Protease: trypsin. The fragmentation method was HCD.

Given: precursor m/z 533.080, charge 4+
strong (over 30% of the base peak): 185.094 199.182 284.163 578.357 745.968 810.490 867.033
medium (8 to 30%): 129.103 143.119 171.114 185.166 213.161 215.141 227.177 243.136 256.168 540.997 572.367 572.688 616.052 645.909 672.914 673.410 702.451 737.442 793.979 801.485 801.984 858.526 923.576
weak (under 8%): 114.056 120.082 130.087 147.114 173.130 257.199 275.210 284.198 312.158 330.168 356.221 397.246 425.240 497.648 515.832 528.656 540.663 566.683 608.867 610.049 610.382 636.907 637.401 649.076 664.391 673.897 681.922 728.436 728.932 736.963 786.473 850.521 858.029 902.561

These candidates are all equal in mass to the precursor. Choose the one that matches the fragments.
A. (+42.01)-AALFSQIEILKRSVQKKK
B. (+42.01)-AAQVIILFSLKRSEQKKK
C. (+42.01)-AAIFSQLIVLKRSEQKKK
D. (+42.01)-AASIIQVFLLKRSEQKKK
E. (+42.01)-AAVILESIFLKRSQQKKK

Answer E: (+42.01)-AAVILESIFLKRSQQKKK. Count the b and y ions that match: 5 for A, 5 for B, 5 for C, 5 for D and 19 for E.

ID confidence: 0.99
Matched peaks: y1 at 147.114; y2 at 275.210; y7 at 902.561; y8^2+ at 515.832; y10^2+ at 645.909; y11^2+ at 702.451; y12^2+ at 745.968; y12^3+ at 497.648; y13^2+ at 810.490; y13^3+ at 540.663; y14^2+ at 867.033; y14^3+ at 578.357; y15^2+ at 923.576; y15^3+ at 616.052; y16^3+ at 649.076; b1 at 114.056; b2 at 185.094; b3 at 284.163; b4 at 397.246; y1-H2O at 129.103; y1-NH3 at 130.087; y2-H2O at 257.199; y10-H2O^2+ at 636.907; y10-NH3^2+ at 637.401; y12-H2O^2+ at 736.963; y13-H2O^2+ at 801.485; y13-NH3^2+ at 801.984; y14-H2O^2+ at 858.029; y14-NH3^2+ at 858.526; a3 at 256.168; internal AV-CO at 143.119; internal AV at 171.114; internal VI-CO at 185.166; internal IL-CO at 199.182; internal VI at 213.161; internal LE-CO at 215.141; internal IL at 227.177; internal LE at 243.136; internal AVI at 284.198; internal LES-H2O at 312.158; internal LES at 330.168; internal ILE at 356.221; imm. F at 120.082; y13^3+ iso1 at 540.997